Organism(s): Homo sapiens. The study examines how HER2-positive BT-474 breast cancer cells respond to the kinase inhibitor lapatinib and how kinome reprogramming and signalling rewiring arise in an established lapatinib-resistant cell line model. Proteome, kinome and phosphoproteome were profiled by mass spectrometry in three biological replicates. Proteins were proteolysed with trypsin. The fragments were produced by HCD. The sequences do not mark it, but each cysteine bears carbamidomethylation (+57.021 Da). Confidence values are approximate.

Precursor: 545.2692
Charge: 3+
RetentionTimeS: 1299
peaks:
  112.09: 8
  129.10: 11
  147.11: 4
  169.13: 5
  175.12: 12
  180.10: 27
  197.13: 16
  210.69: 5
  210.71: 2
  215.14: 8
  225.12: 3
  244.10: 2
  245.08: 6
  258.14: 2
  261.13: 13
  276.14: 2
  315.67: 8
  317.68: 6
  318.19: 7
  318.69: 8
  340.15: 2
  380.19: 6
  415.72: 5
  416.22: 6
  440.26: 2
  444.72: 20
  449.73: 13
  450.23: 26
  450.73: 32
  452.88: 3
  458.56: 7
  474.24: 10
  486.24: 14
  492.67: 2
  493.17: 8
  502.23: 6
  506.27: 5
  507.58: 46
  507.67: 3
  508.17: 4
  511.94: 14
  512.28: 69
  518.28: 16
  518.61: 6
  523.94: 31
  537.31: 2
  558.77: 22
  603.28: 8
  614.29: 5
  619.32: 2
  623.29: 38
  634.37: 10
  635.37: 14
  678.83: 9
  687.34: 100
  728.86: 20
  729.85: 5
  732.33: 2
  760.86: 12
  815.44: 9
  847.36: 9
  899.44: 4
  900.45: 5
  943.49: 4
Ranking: {"IM(+15.99)KELDEEGNQRR": "firm"}
Mods: oxidation on M2
Molecular formula: C65H112N22O25S
Calculated mass: 1632.7890 Da
Explained intensity: 48%
Bonds covered: 9 of 12
From protein: Rho-associated protein kinase 1 (ROCK1, Q13464)
Organism: Homo sapiens
Stretches of unproven order: G9-R12
Fragment matches: 687.34 y(11)(2+), 507.58 y(12)(3+), 623.29 y(10)(2+), 523.94 prec-64(3+), 558.77 y(9)(2+), 728.86 y(12)-64(2+), 444.72 y(7)(2+), 197.13 b(2)-64, 261.13 b(2), 175.12 y(1), 760.86 y(12)(2+), 678.83 y(11)-17(2+), 315.67 y(5)(2+), 112.09 imm R-17, 458.56 y(11)(3+), 502.23 y(8)(2+), 380.19 y(6)(2+), 614.29 y(10)-18(2+)